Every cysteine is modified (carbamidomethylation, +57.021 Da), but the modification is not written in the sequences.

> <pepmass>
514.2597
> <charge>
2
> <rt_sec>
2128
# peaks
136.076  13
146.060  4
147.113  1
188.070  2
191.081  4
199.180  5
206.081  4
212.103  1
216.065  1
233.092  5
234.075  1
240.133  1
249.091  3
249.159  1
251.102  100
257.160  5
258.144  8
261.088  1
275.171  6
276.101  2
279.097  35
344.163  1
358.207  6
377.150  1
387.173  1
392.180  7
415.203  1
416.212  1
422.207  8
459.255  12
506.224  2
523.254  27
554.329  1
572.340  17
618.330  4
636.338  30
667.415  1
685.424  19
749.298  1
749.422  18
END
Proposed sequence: DYLLTM(+15.99)QK (prob. 0.99)
Mods: oxidation on M6
Elemental formula: C45H74N10O15S
Explained intensity: 90%
Bond coverage: 6 of 7
Precursor neutral mass: 1026.505 Da
Residues whose order the peaks leave open: D1-Y2
Peak assignments:
- Y immonium, 136.076
- y(1), 147.113
- int(TM(+15.99)), 249.091
- a(2), 251.102
- y(2)-H2O, 257.160
- y(2)-NH3, 258.144
- b(2)-H2O, 261.088
- y(2), 275.171
- int(M(+15.99)Q), 276.101
- b(2), 279.097
- y(3)-CH4SO, 358.207
- int(TM(+15.99)Q), 377.150
- b(3), 392.180
- y(3), 422.207
- y(4)-CH4SO, 459.255
- y(4)-NH3, 506.224
- y(4), 523.254
- y(5)-CH4SO, 572.340
- y(5)-H2O, 618.330
- y(5), 636.338
- y(6)-CH4SO, 685.424
- y(6), 749.422

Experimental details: Source species: Homo sapiens. Cleavage enzyme: trypsin. Peptides were fragmented with HCD.